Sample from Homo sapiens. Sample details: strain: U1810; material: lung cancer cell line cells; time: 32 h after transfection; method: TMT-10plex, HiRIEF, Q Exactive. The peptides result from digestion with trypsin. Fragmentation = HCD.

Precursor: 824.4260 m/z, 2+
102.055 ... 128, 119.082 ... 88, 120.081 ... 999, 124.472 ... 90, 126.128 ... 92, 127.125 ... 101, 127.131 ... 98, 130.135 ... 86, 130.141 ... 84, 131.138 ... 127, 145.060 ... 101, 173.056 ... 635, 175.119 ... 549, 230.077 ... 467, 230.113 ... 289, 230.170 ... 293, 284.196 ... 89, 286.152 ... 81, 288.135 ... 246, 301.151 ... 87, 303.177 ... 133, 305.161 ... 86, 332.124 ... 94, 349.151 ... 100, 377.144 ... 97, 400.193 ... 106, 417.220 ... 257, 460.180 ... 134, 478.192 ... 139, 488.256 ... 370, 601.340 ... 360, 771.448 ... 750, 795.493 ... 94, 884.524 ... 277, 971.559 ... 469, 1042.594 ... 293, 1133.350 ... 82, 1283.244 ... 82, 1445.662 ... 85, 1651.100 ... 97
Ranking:
1) (+43.01)-EGFTQASLGLLANQR - high, 99%
Theoretical neutral mass: 1646.8376 Da; Error: -0.1 ppm; Bond coverage: 13 of 14; From protein: Syndetin (VPS50, Q96JG6); Precursor neutral mass: 1646.837 Da; Residues the ladder does not order: G9-L10
Peak assignments:
m/z 102.06: imm E
m/z 120.08: imm F
m/z 145.06: a1+
m/z 173.06: b1+
m/z 175.12: y1+
m/z 230.08: b2+
m/z 230.11: internal-TQ
m/z 284.20: internal-LGL
m/z 286.15: y2-NH3+
m/z 301.15: internal-TQA
m/z 303.18: y2+
m/z 349.15: a3+
m/z 377.14: b3+
m/z 400.19: y3-NH3+
m/z 417.22: y3+
m/z 460.18: b4-H2O+
m/z 478.19: b4+
m/z 488.26: y4+
m/z 601.34: y5+
m/z 771.45: y7+
m/z 884.52: y8+
m/z 971.56: y9+
m/z 1042.59: y10+